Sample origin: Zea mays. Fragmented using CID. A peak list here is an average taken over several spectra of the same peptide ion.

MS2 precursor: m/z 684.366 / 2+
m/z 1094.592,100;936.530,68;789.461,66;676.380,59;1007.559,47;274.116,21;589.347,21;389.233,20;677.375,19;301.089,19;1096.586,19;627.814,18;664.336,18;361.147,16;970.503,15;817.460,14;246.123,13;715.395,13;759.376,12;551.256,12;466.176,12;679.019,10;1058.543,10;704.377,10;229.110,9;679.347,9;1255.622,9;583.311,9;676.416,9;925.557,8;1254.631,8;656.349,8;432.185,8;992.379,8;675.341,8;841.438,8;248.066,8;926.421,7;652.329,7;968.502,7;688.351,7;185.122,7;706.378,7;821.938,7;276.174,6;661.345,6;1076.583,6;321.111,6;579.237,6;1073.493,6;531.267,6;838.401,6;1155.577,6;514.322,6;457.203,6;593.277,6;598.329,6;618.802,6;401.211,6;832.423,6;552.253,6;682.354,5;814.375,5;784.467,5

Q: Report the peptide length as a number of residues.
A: It has 12 residues.

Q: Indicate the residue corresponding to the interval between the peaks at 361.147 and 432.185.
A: That is a gap of 71.038, so it matches alanine (A) (residue mass 71.037).

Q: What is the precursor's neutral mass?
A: The calculation (m/z − 1.00728) × 2 returns 1366.717 Da.

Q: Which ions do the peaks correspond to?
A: 389.233 (y3) | 589.347 (y5) | 676.380 (y6) | 789.461 (y7) | 936.530 (y8) | 1007.559 (y9) | 1094.592 (y10) | 1254.631 (y11) | 627.814 (y11 2+) | 274.116 (b2) | 361.147 (b3) | 432.185 (b4) | 1076.583 (y10-H2O) | 618.802 (y11-H2O 2+) | 246.123 (a2) | 675.341 (prec-H2O 2+) | 248.066 (internal C(cam)S) | 677.375 (y6 M+1) | 1255.622 (y11 M+1)

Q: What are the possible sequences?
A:
#1 LC(cam)SAFLSSLLEK, 99%

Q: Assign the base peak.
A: The peak at m/z 1094.592 comes from y10, that is, the last 10 residues (SAFLSSLLEK), charge 1+.

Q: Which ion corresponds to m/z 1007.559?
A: Peak at m/z 1007.559, assigned y9: the last 9 residues (AFLSSLLEK), charge 1+.

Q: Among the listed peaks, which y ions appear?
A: y3, y5, y6, y7, y8, y9, y10 and y11.